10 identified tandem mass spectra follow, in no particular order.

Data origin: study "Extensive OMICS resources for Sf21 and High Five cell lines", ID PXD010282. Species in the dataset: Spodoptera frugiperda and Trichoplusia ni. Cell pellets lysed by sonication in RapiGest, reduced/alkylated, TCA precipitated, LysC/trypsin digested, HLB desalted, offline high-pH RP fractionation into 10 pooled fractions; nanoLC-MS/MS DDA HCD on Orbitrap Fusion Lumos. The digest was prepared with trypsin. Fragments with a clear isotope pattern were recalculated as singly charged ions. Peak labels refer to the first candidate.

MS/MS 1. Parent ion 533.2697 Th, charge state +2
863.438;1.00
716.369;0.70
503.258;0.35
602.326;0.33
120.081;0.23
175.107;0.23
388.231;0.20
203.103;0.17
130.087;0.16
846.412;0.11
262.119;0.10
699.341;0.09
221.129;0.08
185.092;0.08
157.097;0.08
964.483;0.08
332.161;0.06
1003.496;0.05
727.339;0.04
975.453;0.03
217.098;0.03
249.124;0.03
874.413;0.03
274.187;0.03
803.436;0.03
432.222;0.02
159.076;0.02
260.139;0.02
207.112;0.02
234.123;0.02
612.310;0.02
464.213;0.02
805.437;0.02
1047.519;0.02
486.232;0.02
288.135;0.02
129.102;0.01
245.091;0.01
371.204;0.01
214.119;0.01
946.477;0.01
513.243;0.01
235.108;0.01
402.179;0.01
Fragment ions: 120.081 F immonium; 175.107 a2; 185.092 b2-H2O; 203.103 b2; 214.119 internal NV; 221.129 internal TF-CO; 234.123 internal FN-CO; 249.124 internal TF; 262.119 internal FN; 274.187 y2; 332.161 b3-H2O; 371.204 y3-NH3; 388.231 y3; 432.222 y7++; 464.213 b4; 486.232 y4-NH3; 503.258 y4; 602.326 y5; 699.341 y6-NH3; 716.369 y6; 846.412 y7-NH3; 863.438 y7; 946.477 y8-H2O; 964.483 y8
Best hit: TTFNVDNVR (very high)
Mods: none
Error: -0.2 ppm
Explained intensity: 86%
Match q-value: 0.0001
Observed mass: 1064.525 Da
Order not shown by the fragments: V8-R9

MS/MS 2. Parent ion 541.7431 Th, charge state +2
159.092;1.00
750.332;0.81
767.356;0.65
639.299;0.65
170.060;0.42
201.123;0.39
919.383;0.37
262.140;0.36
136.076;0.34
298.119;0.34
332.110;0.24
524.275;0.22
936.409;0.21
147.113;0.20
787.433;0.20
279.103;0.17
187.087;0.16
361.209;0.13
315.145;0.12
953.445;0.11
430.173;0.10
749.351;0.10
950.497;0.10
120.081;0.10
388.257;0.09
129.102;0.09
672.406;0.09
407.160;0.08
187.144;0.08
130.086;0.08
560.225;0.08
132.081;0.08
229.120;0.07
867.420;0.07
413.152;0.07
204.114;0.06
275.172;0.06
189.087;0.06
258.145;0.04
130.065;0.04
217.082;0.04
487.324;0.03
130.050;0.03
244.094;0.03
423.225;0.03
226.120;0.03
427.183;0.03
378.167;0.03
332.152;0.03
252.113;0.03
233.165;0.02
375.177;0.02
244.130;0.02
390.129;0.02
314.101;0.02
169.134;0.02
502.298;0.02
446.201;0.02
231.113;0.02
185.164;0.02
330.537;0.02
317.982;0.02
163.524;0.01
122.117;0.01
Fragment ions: 129.102 y1-H2O; 130.050 b1; 130.086 y1-NH3; 136.076 Y immonium; 147.113 y1; 159.092 W immonium; 244.094 internal QD; 244.130 y2-H2O; 262.140 y2; 298.119 b2-H2O; 315.145 internal WQ; 361.209 y3; 375.177 y6-H2O++; 378.167 internal DYV; 407.160 internal QDY; 430.173 internal WQD; 524.275 y4; 639.299 y5; 749.351 y6-H2O; 750.332 y6-NH3; 767.356 y6; 936.409 y7-NH3; 953.445 y7
Best hit: (+42.01)-SWQDYVDK (very high)
Mods: acetylation on the N-terminus
Error: +0.0 ppm
Explained intensity: 62%
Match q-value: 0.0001
Observed mass: 1081.472 Da
Order not shown by the fragments: none

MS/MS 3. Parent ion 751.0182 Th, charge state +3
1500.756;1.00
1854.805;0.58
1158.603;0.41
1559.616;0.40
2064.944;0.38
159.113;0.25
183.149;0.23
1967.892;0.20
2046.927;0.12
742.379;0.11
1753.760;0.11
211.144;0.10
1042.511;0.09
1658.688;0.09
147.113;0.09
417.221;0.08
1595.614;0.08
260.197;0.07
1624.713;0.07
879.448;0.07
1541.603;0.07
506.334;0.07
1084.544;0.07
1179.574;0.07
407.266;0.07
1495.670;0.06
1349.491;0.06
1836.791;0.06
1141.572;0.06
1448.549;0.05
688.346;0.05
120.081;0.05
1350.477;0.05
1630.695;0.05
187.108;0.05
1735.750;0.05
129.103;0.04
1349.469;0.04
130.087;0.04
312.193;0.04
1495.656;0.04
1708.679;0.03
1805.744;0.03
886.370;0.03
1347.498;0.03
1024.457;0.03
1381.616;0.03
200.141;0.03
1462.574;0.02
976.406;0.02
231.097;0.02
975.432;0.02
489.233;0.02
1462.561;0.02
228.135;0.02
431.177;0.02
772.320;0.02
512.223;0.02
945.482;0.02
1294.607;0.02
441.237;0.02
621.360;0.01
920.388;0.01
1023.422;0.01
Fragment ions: 120.081 F immonium; 129.103 y1-H2O; 130.087 y1-NH3; 147.113 y1; 159.113 a2; 183.149 internal PL-CO; 187.108 b2; 211.144 internal PL; 231.097 internal TE; 260.197 y2; 312.193 internal PLT; 407.266 y3; 441.237 internal PLTE; 506.334 y4; 621.360 y5; 879.448 y7; 1024.457 y17-NH3++; 1042.511 y8; 1179.574 y9; 1294.607 y10; 1495.670 y12; 1624.713 y13; 1630.695 b14; 1735.750 y14-H2O; 1753.760 y14; 1836.791 y15-H2O; 1854.805 y15; 1967.892 y16; 2046.927 y17-H2O; 2064.944 y17
Best hit: SVPLTEENSDHYEEDVFIK (very high)
Mods: none
Error: -0.0 ppm
Explained intensity: 50%
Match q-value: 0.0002
Observed mass: 2250.033 Da
Order not shown by the fragments: S1-V2, N8-S9

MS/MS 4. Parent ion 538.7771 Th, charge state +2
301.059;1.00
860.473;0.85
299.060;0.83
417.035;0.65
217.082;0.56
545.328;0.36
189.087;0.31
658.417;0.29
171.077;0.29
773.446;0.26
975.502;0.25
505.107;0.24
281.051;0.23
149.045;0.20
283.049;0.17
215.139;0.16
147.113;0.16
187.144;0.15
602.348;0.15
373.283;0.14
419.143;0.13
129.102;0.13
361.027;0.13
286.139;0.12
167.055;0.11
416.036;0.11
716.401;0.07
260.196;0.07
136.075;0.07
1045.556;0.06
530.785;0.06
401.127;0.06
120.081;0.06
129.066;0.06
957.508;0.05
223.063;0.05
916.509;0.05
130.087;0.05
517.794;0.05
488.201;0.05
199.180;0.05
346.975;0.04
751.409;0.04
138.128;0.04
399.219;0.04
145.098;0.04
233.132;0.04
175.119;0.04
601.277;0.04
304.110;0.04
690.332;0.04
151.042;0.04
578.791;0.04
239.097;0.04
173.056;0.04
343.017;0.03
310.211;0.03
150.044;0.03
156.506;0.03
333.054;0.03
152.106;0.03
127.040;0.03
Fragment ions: 129.102 y1-H2O; 130.087 y1-NH3; 147.113 y1; 189.087 a2; 217.082 b2; 260.196 y2; 286.139 internal DIG; 304.110 b3; 373.283 y3; 401.127 b4-H2O; 419.143 b4; 545.328 y5; 658.417 y6; 773.446 y7; 860.473 y8; 957.508 y9-H2O; 975.502 y9
Best hit: TDSDIGDILK (very high)
Mods: none
Error: -0.1 ppm
Explained intensity: 40%
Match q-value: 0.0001
Observed mass: 1075.540 Da
Order not shown by the fragments: G6-D7

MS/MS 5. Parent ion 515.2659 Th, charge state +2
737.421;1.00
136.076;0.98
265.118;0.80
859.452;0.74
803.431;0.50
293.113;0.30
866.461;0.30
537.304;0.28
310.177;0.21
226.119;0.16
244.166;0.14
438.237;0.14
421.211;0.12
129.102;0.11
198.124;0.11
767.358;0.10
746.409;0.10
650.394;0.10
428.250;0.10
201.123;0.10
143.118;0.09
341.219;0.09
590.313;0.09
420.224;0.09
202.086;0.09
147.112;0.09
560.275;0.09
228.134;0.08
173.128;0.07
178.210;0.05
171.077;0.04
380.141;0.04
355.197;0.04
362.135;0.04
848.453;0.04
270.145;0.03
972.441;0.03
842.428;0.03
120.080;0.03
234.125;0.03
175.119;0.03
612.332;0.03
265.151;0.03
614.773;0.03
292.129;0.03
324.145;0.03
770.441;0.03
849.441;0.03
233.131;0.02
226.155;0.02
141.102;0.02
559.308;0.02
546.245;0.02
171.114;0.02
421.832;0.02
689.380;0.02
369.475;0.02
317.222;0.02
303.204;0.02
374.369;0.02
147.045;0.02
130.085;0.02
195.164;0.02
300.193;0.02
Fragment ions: 129.102 y1-H2O; 130.085 y1-NH3; 136.076 Y immonium; 147.112 y1; 173.128 internal SI-CO; 201.123 internal SI; 228.134 internal VQ; 265.118 a2; 292.129 internal QY; 293.113 b2; 300.193 internal SIV; 310.177 y2; 341.219 internal IVQ; 362.135 b3-H2O; 380.141 b3; 420.224 y3-H2O; 421.211 y3-NH3; 428.250 internal SIVQ; 438.237 y3; 537.304 y4; 650.394 y5; 737.421 y6; 848.453 y7-H2O; 849.441 y7-NH3; 866.461 y7
Best hit: YESIVQYK (very high)
Mods: none
Error: -0.6 ppm
Explained intensity: 63%
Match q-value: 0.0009
Observed mass: 1028.517 Da
Order not shown by the fragments: none

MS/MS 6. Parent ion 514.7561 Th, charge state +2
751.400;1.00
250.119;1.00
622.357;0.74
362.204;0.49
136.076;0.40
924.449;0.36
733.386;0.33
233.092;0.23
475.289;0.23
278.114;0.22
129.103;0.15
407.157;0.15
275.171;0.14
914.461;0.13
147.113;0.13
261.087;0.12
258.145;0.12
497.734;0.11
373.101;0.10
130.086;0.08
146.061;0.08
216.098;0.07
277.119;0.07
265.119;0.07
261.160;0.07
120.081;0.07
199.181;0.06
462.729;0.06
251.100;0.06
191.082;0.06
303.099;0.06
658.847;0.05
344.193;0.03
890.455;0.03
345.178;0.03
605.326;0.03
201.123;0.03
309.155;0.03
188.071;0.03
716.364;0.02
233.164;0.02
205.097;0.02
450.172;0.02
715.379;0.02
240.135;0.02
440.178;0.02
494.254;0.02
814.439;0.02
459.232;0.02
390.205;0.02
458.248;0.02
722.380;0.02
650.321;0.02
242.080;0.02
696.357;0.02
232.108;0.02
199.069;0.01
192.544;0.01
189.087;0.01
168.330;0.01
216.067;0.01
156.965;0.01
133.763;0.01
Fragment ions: 120.081 F immonium; 129.103 y1-H2O; 130.086 y1-NH3; 136.076 Y immonium; 147.113 y1; 201.123 internal LS; 216.098 internal SQ; 233.164 internal FL-CO; 250.119 a2; 258.145 y2-NH3; 261.087 b2-NH3; 261.160 internal FL; 275.171 y2; 277.119 internal EF; 278.114 b2; 344.193 y3-H2O; 345.178 y3-NH3; 362.204 y3; 390.205 internal EFL; 407.157 b3; 475.289 y4; 605.326 y5-NH3; 622.357 y5; 733.386 y6-H2O; 751.400 y6; 914.461 y7
Best hit: NYEFLSQK (very high)
Mods: none
Error: +0.2 ppm
Explained intensity: 77%
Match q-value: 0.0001
Observed mass: 1027.498 Da
Order not shown by the fragments: none

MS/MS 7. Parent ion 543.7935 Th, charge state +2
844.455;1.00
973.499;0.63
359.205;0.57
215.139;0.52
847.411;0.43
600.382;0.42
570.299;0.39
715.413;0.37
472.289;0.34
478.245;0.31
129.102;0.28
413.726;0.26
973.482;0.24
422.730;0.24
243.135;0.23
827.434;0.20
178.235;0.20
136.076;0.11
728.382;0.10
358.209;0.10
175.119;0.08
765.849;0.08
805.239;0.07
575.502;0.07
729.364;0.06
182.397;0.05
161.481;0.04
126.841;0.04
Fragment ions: 175.119 y1; 215.139 a2; 243.135 b2; 358.209 y6++; 359.205 y3; 413.726 y7-H2O++; 422.730 y7++; 472.289 y4; 478.245 y8-H2O++; 600.382 y5; 715.413 y6; 728.382 b6; 827.434 y7-NH3; 844.455 y7; 973.499 y8
Best hit: LEEDKLPSR (very high)
Mods: none
Error: +0.7 ppm
Explained intensity: 72%
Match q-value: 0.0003
Observed mass: 1085.572 Da
Order not shown by the fragments: P7-S8

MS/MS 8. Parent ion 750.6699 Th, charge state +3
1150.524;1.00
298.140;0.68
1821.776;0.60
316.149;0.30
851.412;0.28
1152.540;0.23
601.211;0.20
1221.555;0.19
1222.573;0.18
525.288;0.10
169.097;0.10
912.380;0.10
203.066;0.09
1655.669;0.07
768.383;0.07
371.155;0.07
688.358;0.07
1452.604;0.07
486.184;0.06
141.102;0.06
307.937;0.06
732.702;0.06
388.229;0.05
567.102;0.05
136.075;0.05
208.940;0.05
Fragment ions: 136.075 Y immonium; 141.102 internal PA-CO; 169.097 internal PA; 203.066 b2; 298.140 b3-H2O; 316.149 b3; 371.155 internal PASD; 388.229 y3; 486.184 internal PASDD; 525.288 y4; 601.211 internal PASDDD; 851.412 y6; 1150.524 y9; 1221.555 y10; 1821.776 y16
Best hit: DSLLPASDDDAPSDYYHNVR (high)
Mods: none
Error: +0.3 ppm
Explained intensity: 79%
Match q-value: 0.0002
Observed mass: 2248.988 Da
Order not shown by the fragments: D1-S2, P5-D10, P12-D14, N18-R20

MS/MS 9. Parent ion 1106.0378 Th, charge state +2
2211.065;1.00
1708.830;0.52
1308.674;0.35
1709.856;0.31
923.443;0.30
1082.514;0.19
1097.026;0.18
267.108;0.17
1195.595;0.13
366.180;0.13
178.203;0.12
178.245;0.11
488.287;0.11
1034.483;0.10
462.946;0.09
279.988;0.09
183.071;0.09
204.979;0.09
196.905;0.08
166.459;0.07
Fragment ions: 267.108 b2; 366.180 b3; 488.287 y4; 923.443 y17++; 1082.514 y10; 1097.026 p-H2O++; 1195.595 y11; 1308.674 y12; 1708.830 y16; 2211.065 p
Best hit: EHVHGDEVILTYGASDLAER (high)
Mods: none
Error: +0.3 ppm
Explained intensity: 73%
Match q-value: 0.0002
Observed mass: 2210.061 Da
Order not shown by the fragments: E1-H2, G5-V8, T11-D16, L17-R20

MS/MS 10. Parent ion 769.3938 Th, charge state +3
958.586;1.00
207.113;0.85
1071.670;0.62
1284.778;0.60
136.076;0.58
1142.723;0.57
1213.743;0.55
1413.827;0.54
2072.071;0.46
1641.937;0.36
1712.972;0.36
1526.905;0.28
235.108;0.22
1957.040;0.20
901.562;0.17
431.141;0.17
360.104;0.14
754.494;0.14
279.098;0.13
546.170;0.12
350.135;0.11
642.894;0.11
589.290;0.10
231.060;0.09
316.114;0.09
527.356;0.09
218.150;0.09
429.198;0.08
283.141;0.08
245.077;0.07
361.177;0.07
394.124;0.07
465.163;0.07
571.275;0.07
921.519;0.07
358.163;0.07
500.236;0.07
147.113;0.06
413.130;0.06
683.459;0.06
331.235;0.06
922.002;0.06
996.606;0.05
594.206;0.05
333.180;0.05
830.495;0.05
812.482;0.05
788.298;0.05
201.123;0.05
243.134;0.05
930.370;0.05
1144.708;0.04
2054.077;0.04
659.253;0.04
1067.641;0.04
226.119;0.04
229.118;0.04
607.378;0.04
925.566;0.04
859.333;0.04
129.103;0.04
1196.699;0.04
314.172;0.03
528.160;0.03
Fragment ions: 129.103 y1-H2O; 136.076 Y immonium; 147.113 y1; 201.123 y2-NH3; 207.113 a2; 218.150 y2; 229.118 internal DL; 231.060 internal DD; 235.108 b2; 243.134 internal LE; 245.077 internal DE; 279.098 internal YD; 314.172 internal LEA; 316.114 internal DEA; 331.235 y3; 350.135 b3; 358.163 internal DLE; 360.104 internal DDE; 394.124 internal YDD; 429.198 internal EADL; 431.141 internal DDEA; 465.163 b4; 527.356 y5; 594.206 b5; 607.378 y12++; 642.894 y13++; 683.459 y6; 754.494 y7; 901.562 y8; 921.519 y18++; 958.586 y9; 1071.670 y10; 1213.743 y12; 1284.778 y13; 1413.827 y14; 1526.905 y15; 1641.937 y16; 1712.972 y17; 1957.040 y19; 2054.077 y20-H2O; 2072.071 y20
Best hit: AYDDEADLEAAALGFARPVLAK (very high)
Mods: none
Error: +0.2 ppm
Explained intensity: 83%
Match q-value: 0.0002
Observed mass: 2305.160 Da
Order not shown by the fragments: A1-Y2, P18-V19